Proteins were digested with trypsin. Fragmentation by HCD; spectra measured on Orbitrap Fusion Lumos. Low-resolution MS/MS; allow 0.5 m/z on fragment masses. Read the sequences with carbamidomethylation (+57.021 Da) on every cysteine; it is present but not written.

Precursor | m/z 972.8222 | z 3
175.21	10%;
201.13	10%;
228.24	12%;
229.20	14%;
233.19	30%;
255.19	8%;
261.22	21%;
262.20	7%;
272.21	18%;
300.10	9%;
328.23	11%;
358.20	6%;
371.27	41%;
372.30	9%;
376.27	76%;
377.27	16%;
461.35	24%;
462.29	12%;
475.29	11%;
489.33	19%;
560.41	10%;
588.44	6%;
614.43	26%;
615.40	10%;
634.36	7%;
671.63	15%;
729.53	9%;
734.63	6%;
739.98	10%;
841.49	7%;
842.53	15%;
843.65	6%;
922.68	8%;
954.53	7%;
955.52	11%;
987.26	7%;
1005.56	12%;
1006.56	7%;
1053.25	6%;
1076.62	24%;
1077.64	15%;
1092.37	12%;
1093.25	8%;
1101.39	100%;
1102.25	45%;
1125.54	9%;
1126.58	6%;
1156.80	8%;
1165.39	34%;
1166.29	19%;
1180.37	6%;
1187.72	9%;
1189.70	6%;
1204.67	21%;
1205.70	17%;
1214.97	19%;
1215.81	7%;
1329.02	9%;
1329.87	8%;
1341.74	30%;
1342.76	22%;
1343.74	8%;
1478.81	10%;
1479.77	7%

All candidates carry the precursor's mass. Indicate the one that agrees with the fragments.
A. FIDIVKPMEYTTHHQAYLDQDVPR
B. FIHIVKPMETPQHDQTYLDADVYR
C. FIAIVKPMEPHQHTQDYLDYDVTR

A
The b and y ions that match come to 24 for A, 3 for B and 4 for C.

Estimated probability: 99%
Interpreted peaks:
175.21,y(1)
272.21,y(2)
371.27,y(3)
614.43,y(5)
729.53,y(6)
842.53,y(7)
1005.56,y(8)
1076.62,y(9)
1204.67,y(10)
1341.74,y(11)
671.63,y(11)(2+)
1478.81,y(12)
739.98,y(12)(2+)
922.68,y(15)(2+)
987.26,y(16)(2+)
1101.39,y(18)(2+)
734.63,y(18)(3+)
1165.39,y(19)(2+)
1214.97,y(20)(2+)
1329.02,y(22)(2+)
261.22,b(2)
376.27,b(3)
489.33,b(4)
588.44,b(5)
255.19,y(2)-17
1187.72,y(10)-17
358.20,b(3)-18
233.19,a(2)
461.35,a(4)
560.41,a(5)
372.30,y(3) iso1
377.27,b(3) iso1
615.40,y(5) iso1
843.65,y(7) iso1
1006.56,y(8) iso1
1077.64,y(9) iso1
1205.70,y(10) iso1
1342.76,y(11) iso1
1479.77,y(12) iso1